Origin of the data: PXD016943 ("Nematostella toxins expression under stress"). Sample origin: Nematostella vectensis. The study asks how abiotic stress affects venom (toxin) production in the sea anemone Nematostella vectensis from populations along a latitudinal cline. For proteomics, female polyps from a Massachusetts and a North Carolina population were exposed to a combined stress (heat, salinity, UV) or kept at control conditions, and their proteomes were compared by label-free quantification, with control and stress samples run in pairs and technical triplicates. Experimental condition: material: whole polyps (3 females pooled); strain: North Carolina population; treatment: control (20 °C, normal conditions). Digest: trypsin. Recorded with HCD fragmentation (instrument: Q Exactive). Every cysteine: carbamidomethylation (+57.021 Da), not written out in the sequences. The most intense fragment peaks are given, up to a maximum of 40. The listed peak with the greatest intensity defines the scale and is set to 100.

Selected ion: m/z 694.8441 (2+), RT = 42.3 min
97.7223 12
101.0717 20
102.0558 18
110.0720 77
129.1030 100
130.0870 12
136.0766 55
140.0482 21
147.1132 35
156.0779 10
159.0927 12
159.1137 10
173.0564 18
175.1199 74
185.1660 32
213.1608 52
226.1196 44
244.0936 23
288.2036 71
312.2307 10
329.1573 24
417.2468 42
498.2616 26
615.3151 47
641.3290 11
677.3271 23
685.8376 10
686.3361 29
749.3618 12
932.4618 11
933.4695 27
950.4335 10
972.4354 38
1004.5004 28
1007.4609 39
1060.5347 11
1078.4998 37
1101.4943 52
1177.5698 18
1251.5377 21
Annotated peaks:
- immonium Q, 101.0717
- immonium E, 102.0558
- y1, 175.1199
- y2, 288.2036
- b3, 329.1573
- y3, 417.2468
- b6, 641.3290
- p-H2O²⁺, 685.8376
- p-NH3²⁺, 686.3361
- y8, 932.4618
- b9, 972.4354
- y9, 1060.5347
- b10, 1101.4943
Sequences that fit: {"GRDQALSEDELR": 0.98}
Chemical formula: C55H93N19O23
Precursor error: +3.2 ppm
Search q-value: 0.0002
Neutral mass: 1387.674 Da